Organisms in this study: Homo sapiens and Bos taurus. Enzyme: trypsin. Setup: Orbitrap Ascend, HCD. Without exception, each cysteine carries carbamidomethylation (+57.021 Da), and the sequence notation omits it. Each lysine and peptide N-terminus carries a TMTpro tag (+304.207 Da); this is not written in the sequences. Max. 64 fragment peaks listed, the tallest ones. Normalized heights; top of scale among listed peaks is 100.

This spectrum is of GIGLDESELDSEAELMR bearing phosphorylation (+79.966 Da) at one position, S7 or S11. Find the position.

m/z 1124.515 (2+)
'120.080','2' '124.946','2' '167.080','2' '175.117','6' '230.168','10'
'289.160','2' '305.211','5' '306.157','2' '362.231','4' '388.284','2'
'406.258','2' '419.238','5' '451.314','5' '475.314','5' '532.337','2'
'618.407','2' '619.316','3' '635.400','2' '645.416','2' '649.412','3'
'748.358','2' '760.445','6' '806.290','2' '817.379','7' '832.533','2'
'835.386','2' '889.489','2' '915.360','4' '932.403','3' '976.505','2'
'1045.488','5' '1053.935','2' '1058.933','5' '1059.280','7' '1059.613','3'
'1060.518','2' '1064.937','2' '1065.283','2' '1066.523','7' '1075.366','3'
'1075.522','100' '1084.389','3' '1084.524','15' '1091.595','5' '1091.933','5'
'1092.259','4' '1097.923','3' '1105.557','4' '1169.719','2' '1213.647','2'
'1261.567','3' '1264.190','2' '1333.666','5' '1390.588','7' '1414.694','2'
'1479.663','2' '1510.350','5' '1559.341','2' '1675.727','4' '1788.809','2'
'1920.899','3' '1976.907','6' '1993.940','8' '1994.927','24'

The modification is on S11: GIGLDESELDS(+79.97)EAELMR. The site that agrees with y7 at 915.360, b8 at 1105.557 and b10 at 1333.666 is S11 and not S7.

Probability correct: 0.99
Assigned peaks: y1 = 175.117 | y2 = 306.157 | y3 = 419.238 | y5 = 619.316 | y6 = 748.358 | y7 = 915.360 | b1 = 362.231 | b2 = 475.314 | b3 = 532.337 | b4 = 645.416 | b5 = 760.445 | b6 = 889.489 | b8 = 1105.557 | b10 = 1333.666 | y7-H3PO4 = 817.379 | y8-H3PO4 = 932.403 | y9-H3PO4 = 1045.488 | y11-H3PO4 = 1261.567 | y12-H3PO4 = 1390.588 | y15-H3PO4 = 1675.727 | y16-H3PO4 = 1788.809 | precursor-H3PO4 2+ = 1075.522 | intact tag = 305.211